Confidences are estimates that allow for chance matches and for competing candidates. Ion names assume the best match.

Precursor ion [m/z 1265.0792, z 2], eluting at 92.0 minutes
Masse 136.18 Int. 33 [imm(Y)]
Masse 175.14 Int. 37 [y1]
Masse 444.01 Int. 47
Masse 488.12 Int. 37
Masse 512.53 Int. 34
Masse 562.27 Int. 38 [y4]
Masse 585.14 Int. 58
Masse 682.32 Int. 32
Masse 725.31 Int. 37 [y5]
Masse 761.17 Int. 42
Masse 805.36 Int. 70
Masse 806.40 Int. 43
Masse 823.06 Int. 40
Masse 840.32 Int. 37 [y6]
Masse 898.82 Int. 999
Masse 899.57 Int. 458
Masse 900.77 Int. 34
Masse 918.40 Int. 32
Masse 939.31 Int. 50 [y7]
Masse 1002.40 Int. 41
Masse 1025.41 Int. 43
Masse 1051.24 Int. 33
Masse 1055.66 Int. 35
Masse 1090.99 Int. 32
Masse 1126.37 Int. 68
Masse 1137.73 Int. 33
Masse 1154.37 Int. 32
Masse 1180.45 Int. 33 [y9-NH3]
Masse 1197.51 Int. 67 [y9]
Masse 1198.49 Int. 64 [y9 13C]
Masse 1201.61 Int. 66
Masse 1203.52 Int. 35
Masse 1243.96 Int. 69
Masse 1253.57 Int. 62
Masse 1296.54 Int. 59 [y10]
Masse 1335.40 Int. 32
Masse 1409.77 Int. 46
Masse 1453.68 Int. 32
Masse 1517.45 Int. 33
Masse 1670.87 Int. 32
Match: VNDGPFADFNGVVEEVDYEK[+43.0058]SR (very low); [+43.0058]-VNDGPFADFNGVVEEVDYEKSR (very low)
Observed mass: 2528.144 Da

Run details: Digested with trypsin. Which instrument and fragmentation? Orbitrap Fusion and HCD. Fragment masses are of low resolution, good to about 0.5 m/z.